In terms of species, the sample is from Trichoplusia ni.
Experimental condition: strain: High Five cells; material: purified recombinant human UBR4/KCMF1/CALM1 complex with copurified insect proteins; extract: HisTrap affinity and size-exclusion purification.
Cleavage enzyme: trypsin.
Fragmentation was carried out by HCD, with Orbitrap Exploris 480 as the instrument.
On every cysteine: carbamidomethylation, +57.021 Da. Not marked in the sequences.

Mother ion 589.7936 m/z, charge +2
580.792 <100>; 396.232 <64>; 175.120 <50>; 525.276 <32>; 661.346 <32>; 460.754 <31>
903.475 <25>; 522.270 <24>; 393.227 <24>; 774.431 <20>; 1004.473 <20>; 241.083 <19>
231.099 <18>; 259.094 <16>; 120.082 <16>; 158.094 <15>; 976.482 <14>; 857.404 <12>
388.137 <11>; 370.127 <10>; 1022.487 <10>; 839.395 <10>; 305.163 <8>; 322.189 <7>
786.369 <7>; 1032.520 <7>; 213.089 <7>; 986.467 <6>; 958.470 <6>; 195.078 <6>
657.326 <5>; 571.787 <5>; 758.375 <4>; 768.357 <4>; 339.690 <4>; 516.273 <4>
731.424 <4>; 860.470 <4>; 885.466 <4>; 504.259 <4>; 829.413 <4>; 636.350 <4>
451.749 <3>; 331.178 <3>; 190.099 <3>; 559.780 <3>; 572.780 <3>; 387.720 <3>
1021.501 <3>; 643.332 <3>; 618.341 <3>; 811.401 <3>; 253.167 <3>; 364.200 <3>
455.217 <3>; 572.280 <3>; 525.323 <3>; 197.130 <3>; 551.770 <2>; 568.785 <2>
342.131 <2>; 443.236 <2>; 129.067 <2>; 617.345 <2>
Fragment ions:
ion	m/z
y1+ +R	175.12
y2+ +F	322.19
y3+ +A	393.23
y4+ +E	522.27
y5++ +R	339.69
y6++ +I	396.23
y7++ +E	460.75
y8++ +E	525.28
b2+ +EE	259.09
b3+ +E	388.14
b5+ +IR	657.33
b6+ +E	786.37
b7+ +A	857.40
b8+ +F	1004.47
y1-NH3+	158.09
y2-NH3+	305.16
y4-H2O+	504.26
y5-NH3+	661.35
y5-NH3++	331.18
y6-NH3+	774.43
y6-NH3++	387.72
y7-NH3+	903.48
y7-H2O++	451.75
y8-NH3+	1032.52
y8-H2O++	516.27
b2-H2O+	241.08
b3-H2O+	370.13
b6-H2O+	768.36
b7-H2O+	839.40
b8-H2O+	986.47
a2+	231.10
a6+	758.38
a7+	829.41
a8+	976.48
p-H2O++	580.79
immonium F	120.08
Match: EEEIREAFR [99%]
PTMs: none | Monoisotopic mass: 1177.5728 Da | Mass error: -0.1 ppm | Explained intensity: 87% | Organism: Trichoplusia ni | Residues the ladder does not order: none